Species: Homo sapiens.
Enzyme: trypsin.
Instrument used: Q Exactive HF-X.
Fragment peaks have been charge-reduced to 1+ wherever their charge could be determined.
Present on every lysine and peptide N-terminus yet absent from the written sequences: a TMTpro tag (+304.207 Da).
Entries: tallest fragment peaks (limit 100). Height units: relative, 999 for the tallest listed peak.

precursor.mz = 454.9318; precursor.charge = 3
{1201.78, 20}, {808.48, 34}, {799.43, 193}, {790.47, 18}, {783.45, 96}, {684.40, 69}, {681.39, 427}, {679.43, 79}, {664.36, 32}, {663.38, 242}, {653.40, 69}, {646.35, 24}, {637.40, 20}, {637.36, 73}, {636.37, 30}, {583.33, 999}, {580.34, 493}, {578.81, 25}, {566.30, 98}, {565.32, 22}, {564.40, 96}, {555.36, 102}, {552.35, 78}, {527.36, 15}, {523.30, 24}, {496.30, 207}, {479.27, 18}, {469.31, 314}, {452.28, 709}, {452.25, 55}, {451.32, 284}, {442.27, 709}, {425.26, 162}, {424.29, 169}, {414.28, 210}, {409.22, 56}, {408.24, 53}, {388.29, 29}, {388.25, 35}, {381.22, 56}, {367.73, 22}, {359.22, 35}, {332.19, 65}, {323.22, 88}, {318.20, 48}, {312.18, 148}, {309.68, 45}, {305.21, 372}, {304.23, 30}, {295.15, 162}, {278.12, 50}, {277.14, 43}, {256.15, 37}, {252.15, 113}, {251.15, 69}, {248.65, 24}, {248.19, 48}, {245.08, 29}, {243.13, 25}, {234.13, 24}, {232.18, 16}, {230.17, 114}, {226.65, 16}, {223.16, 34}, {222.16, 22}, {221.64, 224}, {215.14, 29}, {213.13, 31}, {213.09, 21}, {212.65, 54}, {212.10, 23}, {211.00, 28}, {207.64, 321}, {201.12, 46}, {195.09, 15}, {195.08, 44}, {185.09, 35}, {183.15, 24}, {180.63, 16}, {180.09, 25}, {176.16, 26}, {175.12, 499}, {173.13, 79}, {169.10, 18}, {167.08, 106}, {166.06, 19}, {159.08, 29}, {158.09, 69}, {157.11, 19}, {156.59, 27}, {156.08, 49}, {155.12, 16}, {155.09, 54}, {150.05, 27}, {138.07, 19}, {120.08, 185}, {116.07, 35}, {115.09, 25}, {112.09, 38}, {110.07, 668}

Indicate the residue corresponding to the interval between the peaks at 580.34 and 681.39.
The peaks are 101.05 apart, matching threonine (T) with residue mass 101.05.

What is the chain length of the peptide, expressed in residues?
The peptide is 9 residues long.

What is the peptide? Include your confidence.
FQTVSALHR
Est. probability: 99%

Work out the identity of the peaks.
110.07 imm(H) | 112.09 imm(R-NH3) | 120.08 imm(F) | 156.59 y2++ | 157.11 y1-H2O | 158.09 y1-NH3 | 159.08 int SA | 173.13 int TV-CO | 175.12 y1 | 201.12 int TV | 213.13 y3++ | 223.16 int LH-CO | 248.65 y4++ | 251.15 int LH | 295.15 y2-NH3 | 305.21 whole tag | 312.18 y2 | 408.24 y3-NH3 | 409.22 int SALH | 424.29 a1 | 425.26 y3 | 452.28 b1 | 479.27 y4-NH3 | 496.30 y4 | 552.35 a2 | 565.32 y5-H2O | 566.30 y5-NH3 | 580.34 b2 | 583.33 y5 | 653.40 a3 | 663.38 b3-H2O | 664.36 b3-NH3 | 681.39 b3 | 783.45 y7

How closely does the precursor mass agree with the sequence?
The m/z calculates to 454.9320, so the error is -0.3 ppm.

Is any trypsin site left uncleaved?
It has none.

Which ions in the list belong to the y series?
y1, y2, y3, y4, y5 and y7.

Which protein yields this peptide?
Myosin-6 (MYH6, P13533), residues 646 to 654; it is shared, with other genes numbering 1.